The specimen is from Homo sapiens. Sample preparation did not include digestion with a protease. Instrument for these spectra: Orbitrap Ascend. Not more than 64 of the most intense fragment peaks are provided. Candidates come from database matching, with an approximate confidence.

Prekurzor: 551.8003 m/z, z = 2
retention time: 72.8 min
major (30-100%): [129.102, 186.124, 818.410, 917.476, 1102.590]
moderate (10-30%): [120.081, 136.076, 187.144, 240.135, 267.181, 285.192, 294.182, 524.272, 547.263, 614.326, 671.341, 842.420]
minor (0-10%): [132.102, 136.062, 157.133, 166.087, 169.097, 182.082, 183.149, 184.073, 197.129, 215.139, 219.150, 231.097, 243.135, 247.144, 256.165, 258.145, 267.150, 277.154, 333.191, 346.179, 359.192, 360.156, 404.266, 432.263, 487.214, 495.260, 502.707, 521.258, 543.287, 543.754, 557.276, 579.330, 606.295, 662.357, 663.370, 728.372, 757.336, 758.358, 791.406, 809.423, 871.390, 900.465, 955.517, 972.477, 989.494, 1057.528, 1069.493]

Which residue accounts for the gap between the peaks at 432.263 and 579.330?
A residue mass of 147.068, that of phenylalanine (F), matches the observed gap of 147.067.

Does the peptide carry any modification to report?
No, there is none to report.

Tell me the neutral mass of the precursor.
Neutral mass = 2 × (m/z − 1.00728) = 1101.586 Da.

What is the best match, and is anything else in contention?
#1 GKVFFTEKF - 99%

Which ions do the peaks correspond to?
1102.590 -> prec; 186.124 -> b2; 917.476 -> y7; 818.410 -> y6; 120.081 -> imm. F; 285.192 -> b3; 294.182 -> y2; 267.181 -> b3-H2O; 671.341 -> y5; 240.135 -> int(EK-H2O); 524.272 -> y4; 166.087 -> y1; 432.263 -> b4; 809.423 -> b7; 219.150 -> int(VF-CO); 579.330 -> b5; 543.287 -> prec-NH3++; 169.097 -> b2-NH3; 258.145 -> int(EK); 247.144 -> int(VF); 404.266 -> a4; 231.097 -> int(TE); 791.406 -> b7-H2O; 495.260 -> int(VFFT); 359.192 -> int(TEK); 277.154 -> y2-NH3

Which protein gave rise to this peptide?
Lysosomal dipeptide transporter MFSD1 (MFSD1, Q9H3U5), residues 287 to 295.

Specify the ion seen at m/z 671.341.
m/z 671.341 corresponds to y5, i.e. the last 5 residues (FTEKF), charge 1+.

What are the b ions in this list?
b2, b3, b4, b5 and b7.

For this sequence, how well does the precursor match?
Calc. m/z 551.8002, error +0.1 ppm.